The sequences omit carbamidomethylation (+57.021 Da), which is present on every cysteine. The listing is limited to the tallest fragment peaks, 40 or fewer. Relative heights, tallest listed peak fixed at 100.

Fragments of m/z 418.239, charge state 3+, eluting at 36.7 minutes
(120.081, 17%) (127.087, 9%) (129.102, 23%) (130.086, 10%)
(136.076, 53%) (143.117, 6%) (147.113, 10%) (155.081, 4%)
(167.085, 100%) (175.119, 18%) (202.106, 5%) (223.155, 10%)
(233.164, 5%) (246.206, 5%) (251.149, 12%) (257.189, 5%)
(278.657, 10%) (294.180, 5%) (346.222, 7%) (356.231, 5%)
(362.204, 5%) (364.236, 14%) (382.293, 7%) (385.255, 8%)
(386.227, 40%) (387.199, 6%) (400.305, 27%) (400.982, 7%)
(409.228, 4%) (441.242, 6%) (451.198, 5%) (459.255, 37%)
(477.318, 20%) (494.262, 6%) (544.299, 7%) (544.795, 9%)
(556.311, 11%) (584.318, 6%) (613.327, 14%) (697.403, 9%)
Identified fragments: {"immonium Y": 136.076, "y5": 459.255, "y1-H2O": 129.102, "b4": 477.318, "y7": 613.327, "b3": 364.236, "b2": 251.149, "y6": 556.311, "y6²⁺": 278.657, "y1": 147.113, "a2": 223.155, "y1-NH3": 130.086, "b6": 697.403, "b11-H2O²⁺": 544.795, "internal GP-CO": 127.087, "b3-H2O": 346.222, "y5-H2O": 441.242, "y4": 362.204, "internal GP": 155.081}
Sequence: HILLYGPPGTGK
Confidence: tentative
Other contenders: HLLLYGPPGTGK (tentative)
Neutral mass: 1251.695 Da

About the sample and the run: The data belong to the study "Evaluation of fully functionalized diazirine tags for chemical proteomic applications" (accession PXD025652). Sample from Homo sapiens. The proteins underwent trypsin digestion. Mass spectrometer Orbitrap Fusion Lumos, fragmentation HCD.